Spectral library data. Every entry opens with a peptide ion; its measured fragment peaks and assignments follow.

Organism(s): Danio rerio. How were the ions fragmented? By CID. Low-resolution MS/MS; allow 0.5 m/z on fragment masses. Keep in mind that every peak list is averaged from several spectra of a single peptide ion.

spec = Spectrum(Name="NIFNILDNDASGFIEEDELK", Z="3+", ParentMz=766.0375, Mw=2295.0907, mass_to_charge=[504.40,511.80,583.80,602.40,603.40,633.40,634.40,637.80,677.40,697.80,698.40,703.80,711.40,712.00,712.40,715.00,715.60,716.60,734.40,744.40,745.00,745.40,746.00,746.60,750.40,754.00,758.40,759.60,760.20,761.00,762.40,783.00,791.40,820.40,830.40,832.40,833.00,833.40,834.00,839.60,848.40,870.60,875.60,876.60,893.00,897.00,905.60,908.40,916.80,953.40,962.00,1019.40,1022.60,1026.00,1027.00,1027.60,1035.60,1050.00,1075.60,1076.00,1076.60,1079.80,1166.60,1422.80], rel_int=[39,29,18,66,35,57,27,19,18,23,25,18,93,82,28,23,50,24,24,83,34,31,30,18,27,42,25,30,52,24,81,19,48,40,25,51,18,18,24,25,30,20,100,44,26,51,27,18,19,21,19,19,32,55,19,19,32,20,73,83,71,30,18,21], ion=["y4","y8++","y10++","b5","b5 iso1","y5","y5 iso1","b12++","","","b6-NH3","","b13++","","","","b6","b6 iso1","","","","","","","","","","","parent-H2O+++","","y6","","y14++","","b7","b15++","","","","","","","y7","y7 iso1","","b16++","","","","","","","y8","","","","","","b19++","","","y9","y10",""])
Conf.: 0.99